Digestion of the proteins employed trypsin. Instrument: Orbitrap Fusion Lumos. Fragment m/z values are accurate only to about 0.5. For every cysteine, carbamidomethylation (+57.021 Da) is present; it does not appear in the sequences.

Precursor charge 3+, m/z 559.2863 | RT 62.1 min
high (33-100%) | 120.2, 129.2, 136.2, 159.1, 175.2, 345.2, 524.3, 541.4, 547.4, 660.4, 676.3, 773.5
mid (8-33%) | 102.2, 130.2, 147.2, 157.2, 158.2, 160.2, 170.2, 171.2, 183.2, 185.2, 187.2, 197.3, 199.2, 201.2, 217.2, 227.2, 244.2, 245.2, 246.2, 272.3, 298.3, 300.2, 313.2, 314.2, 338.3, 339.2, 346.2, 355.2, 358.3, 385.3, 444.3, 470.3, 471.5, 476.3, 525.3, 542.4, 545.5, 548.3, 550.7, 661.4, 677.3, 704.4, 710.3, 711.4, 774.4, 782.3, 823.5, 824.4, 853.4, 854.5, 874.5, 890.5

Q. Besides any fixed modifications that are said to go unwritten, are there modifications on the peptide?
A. No reportable modification.

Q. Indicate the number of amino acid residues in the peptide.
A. It has 15 residues.

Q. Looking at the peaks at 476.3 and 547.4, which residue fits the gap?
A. The spacing comes out at 71.1. That corresponds to alanine (A), residue mass 71.0.

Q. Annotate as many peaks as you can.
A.
175.2 → y1
345.2 → y3
476.3 → y4
547.4 → y5
676.3 → y6
823.5 → y7
313.2 → b3
782.3 → b7
853.4 → b8
157.2 → b3^2 or y1-H2O
120.2 → imm F
548.3 → y5+i
677.3 → y6+i
824.4 → y7+i

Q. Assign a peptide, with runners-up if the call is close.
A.
- KAIPEQDAFEAMVAR [99%]